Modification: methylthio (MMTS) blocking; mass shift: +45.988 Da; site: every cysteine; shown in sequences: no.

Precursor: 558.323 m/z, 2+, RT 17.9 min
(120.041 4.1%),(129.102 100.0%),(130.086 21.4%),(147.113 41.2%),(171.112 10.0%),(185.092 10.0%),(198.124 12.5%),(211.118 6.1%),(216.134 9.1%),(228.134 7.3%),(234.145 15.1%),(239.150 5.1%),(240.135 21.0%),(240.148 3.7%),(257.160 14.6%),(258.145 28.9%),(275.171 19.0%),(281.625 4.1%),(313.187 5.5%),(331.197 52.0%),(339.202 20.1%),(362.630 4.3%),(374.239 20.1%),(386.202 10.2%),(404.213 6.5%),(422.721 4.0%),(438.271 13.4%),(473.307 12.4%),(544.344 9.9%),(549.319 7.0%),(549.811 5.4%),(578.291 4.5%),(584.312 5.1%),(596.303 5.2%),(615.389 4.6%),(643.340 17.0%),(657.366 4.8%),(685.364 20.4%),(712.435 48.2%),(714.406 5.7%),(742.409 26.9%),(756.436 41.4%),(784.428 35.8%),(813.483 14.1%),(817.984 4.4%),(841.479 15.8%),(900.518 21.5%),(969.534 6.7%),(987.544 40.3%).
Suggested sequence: KSSTPAAVVQK [99%]
Modifications: none
Calculated mass: 1114.6346 Da
Explained intensity: 70%
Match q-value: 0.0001
Stretches of unproven order: P5-A6
Peak annotations:
| m/z | ion |
|---|---|
| 129.102 | y1-18 |
| 130.086 | y1-17 |
| 147.113 | y1 |
| 171.112 | int AV |
| 198.124 | b2-18 |
| 216.134 | b2 |
| 228.134 | int VQ |
| 240.135 | int PAA |
| 257.160 | y2-18 |
| 258.145 | y2-17 |
| 275.171 | y2 |
| 339.202 | int PAAV |
| 374.239 | y3 |
| 386.202 | b4-18 |
| 404.213 | b4 |
| 438.271 | int PAAVV |
| 473.307 | y4 |
| 544.344 | y5 |
| 549.319 | p-18(2+) |
| 549.811 | p-17(2+) |
| 643.340 | b7 |
| 712.435 | y7 |
| 742.409 | b8 |
| 813.483 | y8 |
| 841.479 | b9 |
| 900.518 | y9 |
| 969.534 | b10 |
| 987.544 | y10 |

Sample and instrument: The material is from Marchantia polymorpha. Digestion of the proteins employed trypsin. Instrument used: Orbitrap Exploris 480. Fragmentation used: HCD.